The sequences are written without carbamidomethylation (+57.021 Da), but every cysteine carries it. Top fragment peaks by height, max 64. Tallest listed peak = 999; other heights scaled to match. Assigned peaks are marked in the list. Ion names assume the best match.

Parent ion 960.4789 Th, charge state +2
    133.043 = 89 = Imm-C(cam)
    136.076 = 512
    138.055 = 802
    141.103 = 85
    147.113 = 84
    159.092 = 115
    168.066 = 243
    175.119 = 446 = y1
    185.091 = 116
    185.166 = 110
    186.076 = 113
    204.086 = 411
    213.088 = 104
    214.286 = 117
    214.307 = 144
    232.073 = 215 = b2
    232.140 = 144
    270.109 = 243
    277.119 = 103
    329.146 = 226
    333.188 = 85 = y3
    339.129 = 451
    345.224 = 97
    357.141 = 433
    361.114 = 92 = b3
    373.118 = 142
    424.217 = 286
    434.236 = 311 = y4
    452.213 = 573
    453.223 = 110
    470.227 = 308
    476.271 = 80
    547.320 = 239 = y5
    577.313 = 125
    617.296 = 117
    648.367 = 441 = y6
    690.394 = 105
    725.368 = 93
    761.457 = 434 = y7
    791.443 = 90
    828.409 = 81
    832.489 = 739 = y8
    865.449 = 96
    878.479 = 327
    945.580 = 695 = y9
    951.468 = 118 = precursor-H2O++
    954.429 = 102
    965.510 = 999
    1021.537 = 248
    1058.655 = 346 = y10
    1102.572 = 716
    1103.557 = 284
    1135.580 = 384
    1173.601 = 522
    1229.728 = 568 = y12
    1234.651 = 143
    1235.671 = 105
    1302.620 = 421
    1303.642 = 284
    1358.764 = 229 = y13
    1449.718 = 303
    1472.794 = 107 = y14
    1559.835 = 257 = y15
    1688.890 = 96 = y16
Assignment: ACESNEGNLLALTITASR
How sure: secure
Mods: only the fixed ones
Formula: C78H134N24O30S
Bond coverage: 14 of 17
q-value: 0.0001
Protein match: methylmalonyl-CoA mutase (DPMN_058799, A0A9D4C2V9)
Residues: 548-565
Species: Dreissena polymorpha
Neutral mass: 1918.943 Da
Residues the ladder does not order: A1-C2, G7-N8, A16-S17

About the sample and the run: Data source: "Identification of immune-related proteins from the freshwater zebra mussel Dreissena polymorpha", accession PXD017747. The specimen is from Dreissena polymorpha. Proteins were cut into peptides with trypsin. Spectra were acquired on Q Exactive HF.